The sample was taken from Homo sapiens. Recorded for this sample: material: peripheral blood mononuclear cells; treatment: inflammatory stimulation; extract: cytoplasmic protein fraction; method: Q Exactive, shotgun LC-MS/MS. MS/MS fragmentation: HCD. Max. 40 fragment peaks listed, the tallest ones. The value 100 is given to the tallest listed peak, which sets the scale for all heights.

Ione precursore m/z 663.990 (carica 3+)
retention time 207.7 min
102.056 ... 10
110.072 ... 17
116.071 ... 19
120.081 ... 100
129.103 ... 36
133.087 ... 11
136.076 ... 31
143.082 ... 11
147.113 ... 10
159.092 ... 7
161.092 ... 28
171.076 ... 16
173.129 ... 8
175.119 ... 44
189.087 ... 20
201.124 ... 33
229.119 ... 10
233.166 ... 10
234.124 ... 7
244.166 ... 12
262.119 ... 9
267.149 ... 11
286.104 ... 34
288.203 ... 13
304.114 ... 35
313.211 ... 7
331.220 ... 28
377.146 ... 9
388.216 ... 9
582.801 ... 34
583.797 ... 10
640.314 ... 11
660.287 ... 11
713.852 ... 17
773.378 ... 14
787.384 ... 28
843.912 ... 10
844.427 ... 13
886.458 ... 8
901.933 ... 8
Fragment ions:
| m/z | ion |
|---|---|
| 175.119 | y1 |
| 331.220 | y2 |
| 582.801 | y9++ |
| 640.314 | y10++ |
| 713.852 | y11++ |
| 787.384 | y12++ |
| 189.087 | b2 |
| 304.114 | b3 |
| 313.211 | y2-H2O |
| 660.287 | y5-NH3 |
| 773.378 | y6-NH3 |
| 886.458 | y7-NH3 |
| 171.076 | b2-H2O |
| 286.104 | b3-H2O |
| 161.092 | a2 |
| 201.124 | internal-DI-CO |
| 229.119 | internal-DI |
| 234.124 | internal-NF-CO |
| 262.119 | internal-NF |
| 377.146 | internal-FDN |
| 120.081 | imm F |
Match: TSDIFFDNFIIC[Carbamidomethyl]ADRR
P(correct): 0.99
Elemental formula: C88H132N24O27S
Calculated mass: 1988.9414 Da
Intensity explained: 66%
Bond coverage: 8 of 15
Measured neutral mass: 1988.948 Da